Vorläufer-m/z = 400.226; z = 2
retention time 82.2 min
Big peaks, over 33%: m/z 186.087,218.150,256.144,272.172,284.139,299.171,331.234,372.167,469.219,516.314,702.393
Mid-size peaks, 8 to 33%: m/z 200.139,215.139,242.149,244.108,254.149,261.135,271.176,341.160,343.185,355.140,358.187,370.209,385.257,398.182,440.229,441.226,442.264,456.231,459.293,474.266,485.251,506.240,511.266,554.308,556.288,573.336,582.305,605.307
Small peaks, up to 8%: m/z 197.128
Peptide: PWGQLAK
Certainty: very high
Mods: none
Molecular formula: C38H58N10O9
Matched intensity: 79%
Protein's organism: Chlorobaculum tepidum
Precursor neutral mass: 798.437 Da
Order not fixed by the main ion series: A6-K7
Marked peaks: 186.087 = int(GQ), 200.139 = y2-H2O, 218.150 = y2, 242.149 = int(QL), 244.108 = int(WG), 256.144 = a2, 284.139 = b2, 299.171 = int(GQL), 331.234 = y3, 341.160 = b3, 343.185 = y6-NH3++, 370.209 = int(GQLA), 372.167 = int(WGQ), 441.226 = a4, 442.264 = y4-NH3, 459.293 = y4, 469.219 = b4, 485.251 = int(WGQL), 516.314 = y5, 554.308 = a5, 582.305 = b5, 702.393 = y6

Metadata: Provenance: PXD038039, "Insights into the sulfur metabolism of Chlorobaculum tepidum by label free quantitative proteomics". Source organism: Chlorobaculum tepidum TLS. The sample: material: whole cell lysate; time: 40 hours post incubation. Digestion protease: trypsin. Ion dissociation was performed by HCD.